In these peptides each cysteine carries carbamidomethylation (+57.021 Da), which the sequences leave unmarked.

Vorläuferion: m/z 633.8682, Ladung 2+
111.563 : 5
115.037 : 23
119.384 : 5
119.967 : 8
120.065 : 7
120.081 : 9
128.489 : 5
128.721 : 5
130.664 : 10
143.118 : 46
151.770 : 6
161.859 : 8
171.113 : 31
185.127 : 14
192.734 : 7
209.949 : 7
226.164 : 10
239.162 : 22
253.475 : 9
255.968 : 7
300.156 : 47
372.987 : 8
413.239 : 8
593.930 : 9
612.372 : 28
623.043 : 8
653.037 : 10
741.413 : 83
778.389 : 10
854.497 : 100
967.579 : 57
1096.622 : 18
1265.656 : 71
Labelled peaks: [(185.127, "y1+"), (612.372, "y5+"), (741.413, "y6+"), (854.497, "y7+"), (967.579, "y8+"), (1096.622, "y9+"), (171.113, "b2+"), (300.156, "b3+"), (413.239, "b4+"), (143.118, "a2+")]
Ranking:
  GLELLENSLLR(+10)	secure, 99%
Modified residues: a heavy SILAC label on R11
Molecular formula: C49[13C]6H97N11[15N]4O18
Share of listed intensity explained: 62%
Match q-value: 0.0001
Neutral mass: 1265.722 Da
Residues whose order the peaks leave open: G1-L2, N7-L10

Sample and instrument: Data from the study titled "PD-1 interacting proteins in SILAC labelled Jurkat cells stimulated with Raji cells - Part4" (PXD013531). The sample material stems from Homo sapiens. Digest: trypsin. The peptides were measured on Orbitrap Fusion Lumos. The peak lists were processed by MaxQuant, which moves fragments of known charge to their 1+ m/z.